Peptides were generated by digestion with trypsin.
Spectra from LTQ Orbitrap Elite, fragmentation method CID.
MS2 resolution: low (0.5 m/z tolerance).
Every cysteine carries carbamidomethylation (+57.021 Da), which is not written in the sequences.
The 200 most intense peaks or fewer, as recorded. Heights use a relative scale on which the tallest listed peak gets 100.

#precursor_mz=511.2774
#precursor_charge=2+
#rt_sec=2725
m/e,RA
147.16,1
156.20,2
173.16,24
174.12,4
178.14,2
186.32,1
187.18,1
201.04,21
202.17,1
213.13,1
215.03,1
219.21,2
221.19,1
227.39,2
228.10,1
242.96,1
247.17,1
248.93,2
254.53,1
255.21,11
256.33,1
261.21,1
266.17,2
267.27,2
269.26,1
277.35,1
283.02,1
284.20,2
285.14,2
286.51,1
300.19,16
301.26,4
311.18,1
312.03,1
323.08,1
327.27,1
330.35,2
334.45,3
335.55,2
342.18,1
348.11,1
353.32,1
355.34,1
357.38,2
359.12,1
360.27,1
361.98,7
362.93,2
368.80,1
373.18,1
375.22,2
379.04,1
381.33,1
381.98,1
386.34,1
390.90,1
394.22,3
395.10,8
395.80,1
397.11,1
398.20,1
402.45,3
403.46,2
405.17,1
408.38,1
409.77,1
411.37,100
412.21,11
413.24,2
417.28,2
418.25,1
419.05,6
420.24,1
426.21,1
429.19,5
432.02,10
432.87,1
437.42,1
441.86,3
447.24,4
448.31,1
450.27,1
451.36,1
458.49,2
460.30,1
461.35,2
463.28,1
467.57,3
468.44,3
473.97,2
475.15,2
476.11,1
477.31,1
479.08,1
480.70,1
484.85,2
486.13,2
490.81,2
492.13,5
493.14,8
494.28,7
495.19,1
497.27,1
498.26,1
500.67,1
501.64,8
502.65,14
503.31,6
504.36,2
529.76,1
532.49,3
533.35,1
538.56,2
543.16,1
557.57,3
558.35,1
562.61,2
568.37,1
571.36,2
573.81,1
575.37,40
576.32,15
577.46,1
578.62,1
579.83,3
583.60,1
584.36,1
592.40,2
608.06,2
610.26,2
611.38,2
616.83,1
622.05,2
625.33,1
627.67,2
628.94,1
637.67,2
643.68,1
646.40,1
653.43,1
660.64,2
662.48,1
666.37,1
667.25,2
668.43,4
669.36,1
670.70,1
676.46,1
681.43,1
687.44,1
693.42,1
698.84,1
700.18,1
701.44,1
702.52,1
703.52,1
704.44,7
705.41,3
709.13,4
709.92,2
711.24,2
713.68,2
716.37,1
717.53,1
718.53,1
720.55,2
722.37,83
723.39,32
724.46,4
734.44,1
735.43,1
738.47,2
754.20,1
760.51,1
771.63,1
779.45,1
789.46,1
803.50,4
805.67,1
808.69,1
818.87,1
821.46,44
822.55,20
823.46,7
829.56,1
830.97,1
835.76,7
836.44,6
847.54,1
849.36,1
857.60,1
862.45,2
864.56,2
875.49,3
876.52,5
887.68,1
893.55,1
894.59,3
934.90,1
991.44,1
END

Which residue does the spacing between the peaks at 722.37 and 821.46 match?
The match is valine (V): gap 99.09, residue mass 99.07.

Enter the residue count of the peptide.
8 residues long.

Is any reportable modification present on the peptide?
None to report.

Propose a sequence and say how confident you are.
SLVFYQHK (0.99)

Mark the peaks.
a2 (173.16), b2 (201.04), b3 (300.19), y3-18 (394.22), y6^2 (411.37), y3 (412.21), y3 13C (413.24), b4 (447.24), b4 13C (448.31), y4 (575.37), y4 13C (576.32), b5 (610.26), y5 (722.37), y5 13C (723.39), b6 (738.47), y6 (821.46), y6 13C (822.55), b7 (875.49)

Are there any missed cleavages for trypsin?
No.

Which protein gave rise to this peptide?
Methylcytosine dioxygenase TET1 (TET1, Q8NFU7), residues 2045 to 2052; it is shared, with other genes numbering 2.

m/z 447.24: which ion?
The peak at m/z 447.24 comes from b4, that is, the first 4 residues (SLVF), charge 1+.

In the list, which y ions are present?
y3, y4, y5 and y6.